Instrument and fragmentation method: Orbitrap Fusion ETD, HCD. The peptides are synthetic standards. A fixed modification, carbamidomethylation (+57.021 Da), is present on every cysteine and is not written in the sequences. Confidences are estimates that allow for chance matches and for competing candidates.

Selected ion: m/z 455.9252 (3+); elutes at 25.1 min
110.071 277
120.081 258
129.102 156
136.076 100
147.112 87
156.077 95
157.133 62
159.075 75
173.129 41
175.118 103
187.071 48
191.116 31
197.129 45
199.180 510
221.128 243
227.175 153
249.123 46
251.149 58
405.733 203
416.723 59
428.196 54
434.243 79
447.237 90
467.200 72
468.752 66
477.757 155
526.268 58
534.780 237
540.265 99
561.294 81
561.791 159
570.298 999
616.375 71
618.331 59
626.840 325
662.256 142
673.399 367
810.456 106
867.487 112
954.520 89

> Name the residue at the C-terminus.
R, arginine.

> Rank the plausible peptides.
#1 LLANSGHGSLLQR - 0.99

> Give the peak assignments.
110.071 imm(H); 175.118 y1; 199.180 a2; 227.175 b2; 405.733 y7^2+; 434.243 y8^2+; 468.752 y9-H2O^2+; 477.757 y9^2+; 526.268 y10-NH3^2+; 534.780 y10^2+; 561.294 y11-H2O^2+; 561.791 y11-NH3^2+; 570.298 y11^2+; 616.375 y5; 618.331 y12-NH3^2+; 626.840 y12^2+; 673.399 y6; 810.456 y7; 867.487 y8

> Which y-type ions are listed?
y1, y5, y6, y7, y8, y9, y10, y11 and y12.

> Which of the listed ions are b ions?
b2.

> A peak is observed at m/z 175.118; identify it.
mz=175.118; ion=y1; description=the last residue (R), charge 1+

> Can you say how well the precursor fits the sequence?
The mass error is +1.0 ppm, as the calculated m/z is 455.9248.